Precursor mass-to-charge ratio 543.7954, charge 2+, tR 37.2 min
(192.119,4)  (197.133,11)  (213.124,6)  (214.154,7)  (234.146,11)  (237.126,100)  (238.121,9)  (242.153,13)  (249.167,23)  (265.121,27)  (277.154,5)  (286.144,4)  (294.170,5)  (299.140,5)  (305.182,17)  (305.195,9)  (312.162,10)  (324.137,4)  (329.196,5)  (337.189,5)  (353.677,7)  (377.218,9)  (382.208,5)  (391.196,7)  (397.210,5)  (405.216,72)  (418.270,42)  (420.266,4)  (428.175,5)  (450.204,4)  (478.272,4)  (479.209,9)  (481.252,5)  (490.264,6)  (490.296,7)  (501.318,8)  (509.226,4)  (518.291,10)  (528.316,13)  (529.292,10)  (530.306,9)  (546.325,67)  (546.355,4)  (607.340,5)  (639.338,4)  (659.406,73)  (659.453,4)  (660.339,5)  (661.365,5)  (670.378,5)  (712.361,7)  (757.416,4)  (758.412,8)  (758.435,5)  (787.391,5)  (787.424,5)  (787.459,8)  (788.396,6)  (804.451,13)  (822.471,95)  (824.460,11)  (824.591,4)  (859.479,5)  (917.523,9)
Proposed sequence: TYYIQISAK
Confidence: confident, 98%
Share of listed intensity explained: 61%
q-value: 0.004
Neutral mass: 1085.576 Da
Peaks accounted for:
- y3, 305.182
- y4, 418.270
- y5, 546.325
- y6, 659.406
- y7, 822.471
- b2, 265.121
- b3, 428.175
- y5-H2O, 528.316
- y5-NH3, 529.292
- y7-H2O, 804.451
- a2, 237.126
- internal YI, 277.154
- internal YIQ, 405.216

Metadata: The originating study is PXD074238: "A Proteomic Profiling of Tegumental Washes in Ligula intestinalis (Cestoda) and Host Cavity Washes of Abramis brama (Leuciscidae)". The study characterises the host–parasite interface between Ligula intestinalis plerocercoids and their fish host, the common bream. Proteomes of tegumental washes from the parasite surface and of body cavity washes from infected and uninfected bream were compared, with each sample run in duplicate. The sample: extract: PBS wash with protease inhibitors. Cleaved with trypsin. Run on timsTOF Pro.